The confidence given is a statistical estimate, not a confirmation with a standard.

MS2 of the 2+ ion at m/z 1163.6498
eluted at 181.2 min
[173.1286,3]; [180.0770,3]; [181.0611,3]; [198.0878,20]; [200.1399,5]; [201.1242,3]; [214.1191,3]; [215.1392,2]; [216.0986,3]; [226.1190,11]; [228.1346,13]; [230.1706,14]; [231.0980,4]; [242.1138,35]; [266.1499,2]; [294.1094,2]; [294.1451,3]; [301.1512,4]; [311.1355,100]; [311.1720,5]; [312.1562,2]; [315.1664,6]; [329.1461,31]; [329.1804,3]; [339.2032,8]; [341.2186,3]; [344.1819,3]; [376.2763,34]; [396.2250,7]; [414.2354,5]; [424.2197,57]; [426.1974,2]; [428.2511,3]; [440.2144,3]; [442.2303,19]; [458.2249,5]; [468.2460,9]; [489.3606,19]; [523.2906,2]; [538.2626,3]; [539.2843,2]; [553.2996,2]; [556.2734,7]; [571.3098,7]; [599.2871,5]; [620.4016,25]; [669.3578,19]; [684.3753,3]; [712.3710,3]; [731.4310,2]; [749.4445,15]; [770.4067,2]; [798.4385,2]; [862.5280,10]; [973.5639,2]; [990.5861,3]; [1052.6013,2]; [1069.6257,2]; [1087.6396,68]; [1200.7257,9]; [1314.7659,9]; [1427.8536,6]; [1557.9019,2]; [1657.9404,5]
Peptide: [Acetyl]-AQSINITELNLPQLEMLK[TMT6plex]
Confidence: very high
Molecular formula: C100[13C]4H177N24[15N]O32S; Precursor mass error: +1.4 ppm; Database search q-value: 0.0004; From protein: Prefoldin subunit 5 (PFDN5, Q99471); Organism: Homo sapiens; Measured neutral mass: 2325.285 Da; Order not fixed by the main ion series: A1-Q2
Fragment assignments: 311.1355 -> b3-H2O, 1087.6396 -> y7, 424.2197 -> b4-H2O, 242.1138 -> b2, 376.2763 -> y1, 329.1461 -> b3, 620.4016 -> y3, 198.0878 -> int. QS-H2O, 489.3606 -> y2, 442.2303 -> b4, 669.3578 -> b6, 749.4445 -> y4, 230.1706 -> tag ion, 228.1346 -> int. IN, 226.1190 -> int. PQ, 862.5280 -> y5, 468.2460 -> int. PQLE, 1200.7257 -> y8, 1314.7659 -> y9, 339.2032 -> int. LPQ, 556.2734 -> b5, 1427.8536 -> y10, 315.1664 -> int. SIN, 200.1399 -> int. IN-CO, 311.1720 -> int. QSI-H2O, 599.2871 -> int. PQLEM, 458.2249 -> int. NITE, 414.2354 -> a4, 1657.9404 -> y12, 301.1512 -> a3, 231.0980 -> int. TE, 329.1804 -> int. QSI, 214.1191 -> a2, 538.2626 -> b5-H2O, 341.2186 -> int. INI, 990.5861 -> y6, 344.1819 -> int. ITE, 201.1242 -> int. SI, 216.0986 -> int. QS, 712.3710 -> int. PQLEML, 428.2511 -> int. SINI, 173.1286 -> int. SI-CO, 973.5639 -> y6-NH3, 1069.6257 -> y7-H2O, 215.1392 -> int. IT, 770.4067 -> b7, 731.4310 -> y4-H2O

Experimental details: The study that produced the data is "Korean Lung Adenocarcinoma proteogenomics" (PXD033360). Organism of origin: Homo sapiens. Recorded for this sample: material: lung tissue; clinical group: never-smoker lung adenocarcinoma without EGFR or ALK alteration; extract: tryptic peptides, high-pH reversed-phase fraction, global proteome; fraction: 22. Peptides were produced with trypsin as the protease. Instrument: Q Exactive (fragmentation by HCD).